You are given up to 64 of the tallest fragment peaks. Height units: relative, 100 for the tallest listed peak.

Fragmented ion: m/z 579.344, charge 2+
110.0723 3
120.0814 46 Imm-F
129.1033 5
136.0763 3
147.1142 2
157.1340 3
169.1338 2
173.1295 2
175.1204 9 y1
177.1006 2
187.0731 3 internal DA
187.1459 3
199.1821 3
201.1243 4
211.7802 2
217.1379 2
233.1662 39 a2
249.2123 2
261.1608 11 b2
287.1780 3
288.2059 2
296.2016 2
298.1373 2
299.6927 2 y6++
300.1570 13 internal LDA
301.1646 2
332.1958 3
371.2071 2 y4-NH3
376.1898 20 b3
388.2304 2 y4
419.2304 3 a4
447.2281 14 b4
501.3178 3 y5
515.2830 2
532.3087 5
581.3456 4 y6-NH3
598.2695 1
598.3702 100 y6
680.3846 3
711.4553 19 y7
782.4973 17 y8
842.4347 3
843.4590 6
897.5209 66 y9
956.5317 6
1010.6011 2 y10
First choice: FLDALPLGGVR, confident, 99%
Mods: none | Formula: C54H88N14O14 | Theoretical neutral mass: 1156.6604 Da | Cleavages seen: 8 of 10 | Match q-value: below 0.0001 | Source protein: DNA helicase UvrD (C3Y92_02920, A0A4P6HH00) | Residues: 1025-1035

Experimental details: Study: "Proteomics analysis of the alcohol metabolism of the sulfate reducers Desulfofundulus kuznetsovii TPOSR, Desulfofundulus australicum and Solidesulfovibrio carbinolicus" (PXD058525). Conditions of this sample: material: cells; genotype: wild type; treatment: electron donor: methanol; dose: 20 mM; medium: sulfate basal medium with cobalt and vitamin B12; time: mid-exponential phase. Enzyme: trypsin. Spectra were recorded on Orbitrap Exploris 480 using HCD fragmentation.